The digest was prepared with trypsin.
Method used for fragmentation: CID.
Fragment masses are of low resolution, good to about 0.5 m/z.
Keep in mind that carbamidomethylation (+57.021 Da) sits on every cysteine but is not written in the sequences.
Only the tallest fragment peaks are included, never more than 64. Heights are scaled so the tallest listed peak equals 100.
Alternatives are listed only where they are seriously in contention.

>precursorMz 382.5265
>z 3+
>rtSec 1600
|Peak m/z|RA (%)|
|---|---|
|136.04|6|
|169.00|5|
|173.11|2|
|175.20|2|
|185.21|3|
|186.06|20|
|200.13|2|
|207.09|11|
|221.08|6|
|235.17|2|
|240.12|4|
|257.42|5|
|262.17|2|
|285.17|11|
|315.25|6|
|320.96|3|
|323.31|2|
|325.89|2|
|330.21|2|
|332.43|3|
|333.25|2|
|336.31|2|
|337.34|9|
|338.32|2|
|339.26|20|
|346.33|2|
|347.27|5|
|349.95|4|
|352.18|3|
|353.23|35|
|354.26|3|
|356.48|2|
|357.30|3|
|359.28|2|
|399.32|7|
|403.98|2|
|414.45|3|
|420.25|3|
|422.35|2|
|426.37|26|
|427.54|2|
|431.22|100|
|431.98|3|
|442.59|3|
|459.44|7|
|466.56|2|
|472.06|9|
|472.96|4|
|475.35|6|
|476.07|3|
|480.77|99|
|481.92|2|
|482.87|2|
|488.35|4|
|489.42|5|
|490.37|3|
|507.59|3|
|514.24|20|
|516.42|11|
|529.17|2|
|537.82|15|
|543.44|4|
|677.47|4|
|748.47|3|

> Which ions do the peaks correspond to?
mz,ion
431.22,y7++
480.77,y8++
353.23,y9-H2O+++ or y9-NH3+++
514.24,y4
186.06,b2
339.26,y5++
537.82,y9++
285.17,b3
472.06,y8-H2O++ or y8-NH3++
399.32,y3
136.04,imm. Y
748.47,y6
175.20,y1
262.17,y2

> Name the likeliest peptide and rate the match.
ANVIAYDHSR 0.99

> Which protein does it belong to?
Receptor-type tyrosine-protein phosphatase S (Ptprs, B0V2N1, Mus musculus), residues 1382 to 1391 (shared; other genes: 10).